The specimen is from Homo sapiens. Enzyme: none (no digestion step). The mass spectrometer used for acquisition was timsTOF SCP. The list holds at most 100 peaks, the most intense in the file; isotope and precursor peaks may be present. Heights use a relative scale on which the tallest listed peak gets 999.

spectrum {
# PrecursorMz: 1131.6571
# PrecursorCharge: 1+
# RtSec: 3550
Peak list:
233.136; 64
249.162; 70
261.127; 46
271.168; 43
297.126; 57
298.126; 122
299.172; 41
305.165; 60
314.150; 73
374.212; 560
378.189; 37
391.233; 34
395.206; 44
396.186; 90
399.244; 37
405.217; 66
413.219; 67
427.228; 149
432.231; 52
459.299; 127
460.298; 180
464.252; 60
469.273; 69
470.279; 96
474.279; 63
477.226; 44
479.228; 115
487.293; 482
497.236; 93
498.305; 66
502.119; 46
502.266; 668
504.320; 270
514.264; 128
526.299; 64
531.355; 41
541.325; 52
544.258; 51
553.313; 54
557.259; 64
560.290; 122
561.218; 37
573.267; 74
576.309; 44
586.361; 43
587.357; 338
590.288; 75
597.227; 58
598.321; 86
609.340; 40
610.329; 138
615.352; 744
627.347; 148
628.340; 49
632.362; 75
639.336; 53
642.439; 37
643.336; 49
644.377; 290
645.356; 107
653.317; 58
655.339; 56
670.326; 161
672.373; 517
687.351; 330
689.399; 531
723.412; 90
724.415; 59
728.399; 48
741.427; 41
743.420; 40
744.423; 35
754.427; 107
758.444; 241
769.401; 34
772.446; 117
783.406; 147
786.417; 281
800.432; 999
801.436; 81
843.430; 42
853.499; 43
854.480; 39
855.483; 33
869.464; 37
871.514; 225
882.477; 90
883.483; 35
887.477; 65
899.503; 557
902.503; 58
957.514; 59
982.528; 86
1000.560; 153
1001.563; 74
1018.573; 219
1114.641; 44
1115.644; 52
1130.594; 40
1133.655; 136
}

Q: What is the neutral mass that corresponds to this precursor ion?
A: First m/z − 1.00728, then × 1: 1130.650 Da.

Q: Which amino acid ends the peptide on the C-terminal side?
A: L/I = leucine or isoleucine.

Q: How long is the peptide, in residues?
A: The peptide has 10 residues.

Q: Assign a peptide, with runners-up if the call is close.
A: LPYLQGQVTL
Posterior probability: 0.99
Other contenders: nothing close

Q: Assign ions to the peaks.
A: 261.127 internal PY | 299.172 internal LQG | 314.150 internal QGQ | 374.212 b3 | 405.217 internal YLQ | 413.219 internal QGQV | 427.228 internal LQGQ | 459.299 a4 | 487.293 b4 | 502.266 internal PYLQ | 587.357 a5 | 598.321 b5-NH3 | 615.352 b5 | 627.347 y6-H2O | 628.340 y6-H2O+i | 644.377 a6 | 645.356 y6 | 672.373 b6 | 687.351 internal PYLQGQ | 758.444 y7 | 772.446 a7 | 783.406 b7-NH3 | 800.432 b7 | 801.436 b7+i | 871.514 a8 | 882.477 b8-NH3 | 883.483 b8-NH3+i | 899.503 b8 | 1000.560 b9 | 1001.563 b9+i

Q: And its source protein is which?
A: Tapasin (TAPBP, O15533), residues 275 to 284.

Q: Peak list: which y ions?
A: y6 and y7.

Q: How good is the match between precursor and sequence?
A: Referenced to the computed m/z of 1131.6408, the error is +14.4 ppm.